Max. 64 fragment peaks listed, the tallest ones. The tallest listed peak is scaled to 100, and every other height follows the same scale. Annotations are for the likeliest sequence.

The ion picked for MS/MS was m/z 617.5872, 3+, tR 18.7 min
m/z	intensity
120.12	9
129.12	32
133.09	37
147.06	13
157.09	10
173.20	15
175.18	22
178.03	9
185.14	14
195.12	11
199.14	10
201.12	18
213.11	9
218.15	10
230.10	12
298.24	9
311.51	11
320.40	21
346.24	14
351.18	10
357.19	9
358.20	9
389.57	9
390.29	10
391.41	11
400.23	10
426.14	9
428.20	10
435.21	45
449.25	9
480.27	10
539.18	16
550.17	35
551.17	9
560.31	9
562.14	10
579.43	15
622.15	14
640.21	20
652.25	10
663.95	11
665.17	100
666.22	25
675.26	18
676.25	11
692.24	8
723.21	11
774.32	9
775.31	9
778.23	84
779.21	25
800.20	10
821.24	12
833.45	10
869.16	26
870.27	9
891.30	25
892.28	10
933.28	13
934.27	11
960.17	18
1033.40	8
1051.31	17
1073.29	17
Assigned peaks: 175.18 (y1 +R), 435.21 (y3 +ME), 218.15 (y3²⁺), 550.17 (y4 +D), 665.17 (y5 +D), 778.23 (y6 +I), 389.57 (y6²⁺), 891.30 (y7 +L), 1051.31 (y8 +C[Carbamidomethyl]), 195.12 (b2 +GH), 539.18 (b5 +TDQ), 640.21 (b6 +T), 800.20 (b7 +C[Carbamidomethyl]), 960.17 (b8 +C[Carbamidomethyl]), 1073.29 (b9 +L), 774.32 (b13²⁺), 622.15 (b6-H2O), 551.17 (y4+i), 666.22 (y5+i), 779.21 (y6+i), 892.28 (y7+i)
Assignment: GHTDQTC[Carbamidomethyl]C[Carbamidomethyl]LIDDMER
Reliability: 99%
Mods: carbamidomethylation on C7 and carbamidomethylation on C8; Chemical formula: C71H115N23O29S3; Calculated monoisotopic mass: 1849.7393 Da; Share of listed intensity explained: 50%; Bonds covered: 11 of 14; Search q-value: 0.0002; Protein: Histone deacetylase complex subunit SAP30 homolog (Sap30, Q9VXB3); Protein positions: 14-28; Species: Drosophila melanogaster; Observed mass: 1849.740 Da; Residues whose order the peaks leave open: G1-H2, T3-Q5

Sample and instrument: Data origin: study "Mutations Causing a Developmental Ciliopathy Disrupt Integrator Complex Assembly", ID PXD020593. Species in the dataset: Drosophila melanogaster and Homo sapiens. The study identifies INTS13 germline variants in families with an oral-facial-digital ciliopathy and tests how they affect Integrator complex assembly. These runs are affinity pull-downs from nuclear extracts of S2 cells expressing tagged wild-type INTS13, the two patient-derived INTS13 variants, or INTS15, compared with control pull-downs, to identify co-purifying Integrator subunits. Digest: trypsin. The instrument used was Orbitrap Fusion. Expect fragment mass errors of up to 0.5 m/z.